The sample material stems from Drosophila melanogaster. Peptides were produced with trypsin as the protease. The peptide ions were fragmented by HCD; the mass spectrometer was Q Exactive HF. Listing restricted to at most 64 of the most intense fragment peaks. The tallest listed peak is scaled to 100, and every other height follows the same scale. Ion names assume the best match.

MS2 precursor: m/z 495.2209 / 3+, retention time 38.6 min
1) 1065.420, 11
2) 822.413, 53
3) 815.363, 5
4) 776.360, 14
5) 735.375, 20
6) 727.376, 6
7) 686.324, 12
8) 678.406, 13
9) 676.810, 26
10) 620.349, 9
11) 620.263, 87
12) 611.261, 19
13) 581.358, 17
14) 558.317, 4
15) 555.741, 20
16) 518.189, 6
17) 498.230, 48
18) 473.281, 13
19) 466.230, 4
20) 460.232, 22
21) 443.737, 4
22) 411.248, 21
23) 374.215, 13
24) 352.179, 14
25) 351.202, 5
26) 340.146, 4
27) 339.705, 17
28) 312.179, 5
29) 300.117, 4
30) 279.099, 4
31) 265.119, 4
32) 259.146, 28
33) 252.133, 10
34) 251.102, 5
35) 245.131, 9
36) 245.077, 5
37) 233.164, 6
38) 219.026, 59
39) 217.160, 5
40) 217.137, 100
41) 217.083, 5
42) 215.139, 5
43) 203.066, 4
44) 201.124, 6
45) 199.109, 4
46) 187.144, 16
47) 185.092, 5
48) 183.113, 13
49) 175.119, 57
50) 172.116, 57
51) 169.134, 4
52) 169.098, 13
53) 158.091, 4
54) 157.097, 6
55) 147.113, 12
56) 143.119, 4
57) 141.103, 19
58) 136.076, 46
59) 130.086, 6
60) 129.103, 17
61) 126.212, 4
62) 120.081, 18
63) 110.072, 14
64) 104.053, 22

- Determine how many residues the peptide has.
  Length: 12 residues.

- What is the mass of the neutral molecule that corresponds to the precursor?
  1482.641 Da; that is (m/z − 1.00728) times 3.

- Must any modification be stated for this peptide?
  Nope.

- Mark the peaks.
  104.053 -> M immonium | 136.076 -> Y immonium | 158.091 -> y1-NH3 | 175.119 -> y1 | 217.083 -> internal-ED-CO | 217.137 -> a2 | 245.077 -> internal-ED | 245.131 -> b2 | 251.102 -> internal-DY-CO | 259.146 -> y4++ | 279.099 -> internal-DY | 352.179 -> y6++ | 498.230 -> y8++ | 555.741 -> y9++ | 611.261 -> y10-H2O++ | 620.263 -> y10++ | 676.810 -> y11++ | 686.324 -> y6-NH3 | 815.363 -> y7-NH3

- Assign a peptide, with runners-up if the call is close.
  1. MIEDYEADRADR, 0.99

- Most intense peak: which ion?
  m/z 217.137 is labelled a2, which refers to the first 2 residues (MI), charge 1+, minus CO.

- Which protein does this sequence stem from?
  Drosophila dodeca-satellite protein 1 (Dp1, Q9U982), residues 1058 to 1069.

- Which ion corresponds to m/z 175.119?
  Peak m/z 175.119 -> y1: the last residue (R), charge 1+.